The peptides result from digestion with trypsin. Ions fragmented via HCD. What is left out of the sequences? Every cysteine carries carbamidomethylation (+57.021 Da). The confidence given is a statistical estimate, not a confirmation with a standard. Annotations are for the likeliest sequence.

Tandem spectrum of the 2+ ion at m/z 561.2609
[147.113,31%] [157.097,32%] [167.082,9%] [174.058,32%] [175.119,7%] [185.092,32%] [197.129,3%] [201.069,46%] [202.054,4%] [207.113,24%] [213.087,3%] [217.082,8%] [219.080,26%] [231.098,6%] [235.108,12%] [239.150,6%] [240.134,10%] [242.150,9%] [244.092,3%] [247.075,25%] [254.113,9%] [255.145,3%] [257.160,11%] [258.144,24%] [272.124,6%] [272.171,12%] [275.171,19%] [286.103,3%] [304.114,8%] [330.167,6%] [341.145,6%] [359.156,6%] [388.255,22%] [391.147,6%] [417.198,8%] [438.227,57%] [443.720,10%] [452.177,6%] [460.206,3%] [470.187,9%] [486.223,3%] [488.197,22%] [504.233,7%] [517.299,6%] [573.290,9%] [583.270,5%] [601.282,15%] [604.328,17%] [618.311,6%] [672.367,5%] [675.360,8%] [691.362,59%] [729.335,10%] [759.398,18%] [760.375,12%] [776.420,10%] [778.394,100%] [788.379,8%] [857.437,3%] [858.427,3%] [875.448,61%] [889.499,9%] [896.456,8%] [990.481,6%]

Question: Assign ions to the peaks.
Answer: y1 147.113, y2 275.171, y3 388.255, y4 517.299, y5 604.328, y6 691.362, y7 778.394, y8 875.448, y8^2 438.227, y9 990.481, b2 247.075, y2-H2O 257.160, y2-NH3 258.144, y8-H2O 857.437, y8-NH3 858.427, a2 219.080, internal PS-CO 157.097, internal PS-H2O 167.082, internal PS 185.092, internal DP 213.087, internal SE 217.082, internal LQ 242.150, internal PSS-H2O 254.113, internal PSS 272.124, internal SSE-H2O 286.103, internal SSE 304.114, internal SEL 330.167, internal PSSS 359.156, internal SSSE 391.147, internal SSEL 417.198, internal PSSSE 488.197, internal PSSSEL 601.282

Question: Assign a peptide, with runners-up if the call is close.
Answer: MDPSSSELQK
ID confidence: secure

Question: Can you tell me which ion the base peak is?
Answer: m/z 778.394, ion y7, the last 7 residues (SSSELQK), charge 1+.

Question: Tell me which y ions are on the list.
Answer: y1, y2, y3, y4, y5, y6, y7, y8 and y9.

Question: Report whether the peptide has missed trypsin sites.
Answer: Count: 0.

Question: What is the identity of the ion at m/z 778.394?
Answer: Assignment for m/z 778.394: y7, i.e. the last 7 residues (SSSELQK), charge 1+.